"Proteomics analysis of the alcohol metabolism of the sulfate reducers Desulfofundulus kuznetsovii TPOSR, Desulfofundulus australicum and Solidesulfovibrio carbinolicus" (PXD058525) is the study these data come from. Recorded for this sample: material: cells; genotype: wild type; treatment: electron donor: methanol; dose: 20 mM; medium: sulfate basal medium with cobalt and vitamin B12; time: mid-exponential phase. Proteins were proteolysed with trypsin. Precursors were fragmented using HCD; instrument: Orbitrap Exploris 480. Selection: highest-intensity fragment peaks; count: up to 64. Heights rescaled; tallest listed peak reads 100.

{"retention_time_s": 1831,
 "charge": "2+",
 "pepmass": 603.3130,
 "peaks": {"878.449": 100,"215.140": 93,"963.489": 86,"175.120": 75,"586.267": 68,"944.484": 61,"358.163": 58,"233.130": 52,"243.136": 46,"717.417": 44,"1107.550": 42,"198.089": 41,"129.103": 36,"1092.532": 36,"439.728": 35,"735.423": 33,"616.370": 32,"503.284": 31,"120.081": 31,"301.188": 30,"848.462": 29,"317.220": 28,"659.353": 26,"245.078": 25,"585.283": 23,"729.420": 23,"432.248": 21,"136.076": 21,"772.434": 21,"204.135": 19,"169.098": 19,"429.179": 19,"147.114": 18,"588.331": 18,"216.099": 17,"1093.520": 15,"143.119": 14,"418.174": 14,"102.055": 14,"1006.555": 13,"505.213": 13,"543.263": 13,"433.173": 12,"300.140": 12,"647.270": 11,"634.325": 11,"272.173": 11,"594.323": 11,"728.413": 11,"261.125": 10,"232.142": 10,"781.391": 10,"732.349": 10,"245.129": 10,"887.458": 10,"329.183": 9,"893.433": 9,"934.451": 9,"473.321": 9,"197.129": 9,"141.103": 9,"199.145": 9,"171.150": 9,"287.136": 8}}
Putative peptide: LEN[Deamidated]MTLADLGK
Assignment confidence: 99%
Elemental formula: C51H88N12O19S
Error: +8.7 ppm
Protein match: Chaperonin GroEL (groL, A0A4V0YRB5)
Protein positions: 309-319
Observed mass: 1204.611 Da
Assigned peaks: 147.114 [y_1], 204.135 [y_2], 317.220 [y_3], 432.248 [y_4], 503.284 [y_5], 616.370 [y_6], 717.417 [y_7], 848.462 [y_8], 963.489 [y_9], 1092.532 [y_10], 243.136 [b_2], 358.163 [b_3], 129.103 [y_1-18], 215.140 [a_2], 102.055 [imm E]